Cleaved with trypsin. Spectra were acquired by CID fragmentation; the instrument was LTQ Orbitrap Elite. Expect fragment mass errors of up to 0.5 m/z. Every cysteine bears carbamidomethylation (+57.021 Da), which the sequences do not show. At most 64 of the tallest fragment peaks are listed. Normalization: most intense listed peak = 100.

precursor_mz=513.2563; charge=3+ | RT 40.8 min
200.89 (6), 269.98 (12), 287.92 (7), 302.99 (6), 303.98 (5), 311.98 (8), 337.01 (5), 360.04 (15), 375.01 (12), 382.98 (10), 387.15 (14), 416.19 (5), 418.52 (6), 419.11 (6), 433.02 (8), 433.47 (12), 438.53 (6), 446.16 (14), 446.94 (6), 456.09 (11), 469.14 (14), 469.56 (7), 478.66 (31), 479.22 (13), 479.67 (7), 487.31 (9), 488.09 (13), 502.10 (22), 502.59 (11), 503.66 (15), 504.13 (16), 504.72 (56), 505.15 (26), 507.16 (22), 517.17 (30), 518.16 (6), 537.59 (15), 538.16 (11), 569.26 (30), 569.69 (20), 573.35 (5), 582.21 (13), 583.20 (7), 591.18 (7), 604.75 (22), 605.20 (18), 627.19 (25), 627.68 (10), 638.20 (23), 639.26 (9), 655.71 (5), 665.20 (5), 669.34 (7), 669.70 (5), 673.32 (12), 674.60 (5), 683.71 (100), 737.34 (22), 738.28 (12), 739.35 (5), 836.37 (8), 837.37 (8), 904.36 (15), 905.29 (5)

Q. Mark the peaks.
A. 375.01 y3, 446.16 y4, 517.17 y5, 469.14 y9 2+, 504.72 y10 2+, 569.26 y11 2+, 604.75 y12 2+, 669.34 y13 2+, 582.21 b12 2+, 673.32 b14-H2O 2+, 518.16 y5 iso1

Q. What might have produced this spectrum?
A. EAEAEAAHIVAAAER - very strong, 99%

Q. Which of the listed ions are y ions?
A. y3, y4, y5, y9, y10, y11, y12 and y13.

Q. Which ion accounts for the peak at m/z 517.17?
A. The m/z 517.17 peak is y5, meaning the last 5 residues (AAAER), charge 1+.